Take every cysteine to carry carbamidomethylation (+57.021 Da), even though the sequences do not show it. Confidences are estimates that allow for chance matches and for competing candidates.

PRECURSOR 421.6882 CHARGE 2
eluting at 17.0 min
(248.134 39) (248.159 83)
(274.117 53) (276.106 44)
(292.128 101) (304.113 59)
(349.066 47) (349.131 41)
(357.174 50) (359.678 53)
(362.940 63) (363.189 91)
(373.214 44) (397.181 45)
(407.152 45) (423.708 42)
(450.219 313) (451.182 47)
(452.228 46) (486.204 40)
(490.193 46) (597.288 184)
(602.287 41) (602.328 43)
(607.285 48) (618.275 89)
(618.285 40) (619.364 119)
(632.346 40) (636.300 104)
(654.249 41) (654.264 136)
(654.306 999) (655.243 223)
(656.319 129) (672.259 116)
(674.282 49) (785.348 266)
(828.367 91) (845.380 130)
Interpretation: GMGFSDTK
Assignment confidence: 99%
Formula: C35H55N9O13S
Calculated monoisotopic mass: 841.3640 Da
Precursor error: -2.6 ppm
Bond coverage: 6 of 7
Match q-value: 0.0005
Source protein: DUF3052 domain-containing protein (CCNA_02657, A0A0H3CB58)
Taxon: Caulobacter vibrioides
Neutral mass: 841.362 Da
Peak labels:
m/z 248.159: y_2
m/z 274.117: GFS-H2O internal
m/z 292.128: GFS internal
m/z 304.113: SDT internal
m/z 363.189: y_3
m/z 407.152: GFSD internal
m/z 450.219: y_4
m/z 451.182: FSDT internal
m/z 597.288: y_5
m/z 636.300: y_6-H2O
m/z 654.306: y_6
m/z 785.348: y_7

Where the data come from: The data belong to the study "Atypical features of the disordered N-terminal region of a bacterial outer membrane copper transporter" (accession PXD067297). Taxonomy: Caulobacter vibrioides NA1000. Recorded for this sample: strain: NA1000; medium: PYE. Enzyme: trypsin. The spectra were recorded on timsTOF Pro.